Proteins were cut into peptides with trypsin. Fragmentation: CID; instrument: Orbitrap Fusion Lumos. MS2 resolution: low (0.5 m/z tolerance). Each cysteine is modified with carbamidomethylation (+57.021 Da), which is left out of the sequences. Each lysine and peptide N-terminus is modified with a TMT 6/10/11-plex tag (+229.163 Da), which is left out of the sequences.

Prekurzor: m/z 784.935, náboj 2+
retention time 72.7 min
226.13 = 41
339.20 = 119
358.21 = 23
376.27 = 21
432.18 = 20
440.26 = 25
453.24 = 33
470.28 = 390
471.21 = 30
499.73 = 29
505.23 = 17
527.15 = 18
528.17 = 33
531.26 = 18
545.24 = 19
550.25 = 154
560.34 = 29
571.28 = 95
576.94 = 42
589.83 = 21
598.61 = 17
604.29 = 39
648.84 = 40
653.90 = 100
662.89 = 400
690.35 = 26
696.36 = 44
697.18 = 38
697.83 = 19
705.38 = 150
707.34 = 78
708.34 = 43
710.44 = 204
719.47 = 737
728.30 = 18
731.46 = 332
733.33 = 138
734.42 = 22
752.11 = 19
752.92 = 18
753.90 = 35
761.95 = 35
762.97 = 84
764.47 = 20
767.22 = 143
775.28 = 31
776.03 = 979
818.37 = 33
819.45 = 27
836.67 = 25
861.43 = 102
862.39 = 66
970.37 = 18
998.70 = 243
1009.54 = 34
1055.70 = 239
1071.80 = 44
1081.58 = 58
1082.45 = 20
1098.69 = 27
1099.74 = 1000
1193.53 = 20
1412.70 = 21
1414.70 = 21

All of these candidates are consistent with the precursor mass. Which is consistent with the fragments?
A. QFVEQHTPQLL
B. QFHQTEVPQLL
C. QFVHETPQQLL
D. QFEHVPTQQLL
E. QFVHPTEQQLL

Candidate A.

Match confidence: 99%
Annotated peaks: 470.28: y4, 571.28: y5, 358.21: b1, 505.23: b2, 604.29: b3, 733.33: b4, 861.43: b5, 499.73: b6^2+, 550.25: b7^2+, 662.89: b9^2+, 719.47: b10^2+, 453.24: y4-NH3, 690.35: y6-H2O, 818.37: y7-H2O, 1081.58: b7-H2O, 653.90: b9-H2O^2+, 710.44: b10-H2O^2+, 705.38: a4, 776.03: precursor-H2O^2+, 471.21: y4 isotope, 734.42: b4 isotope, 862.39: b5 isotope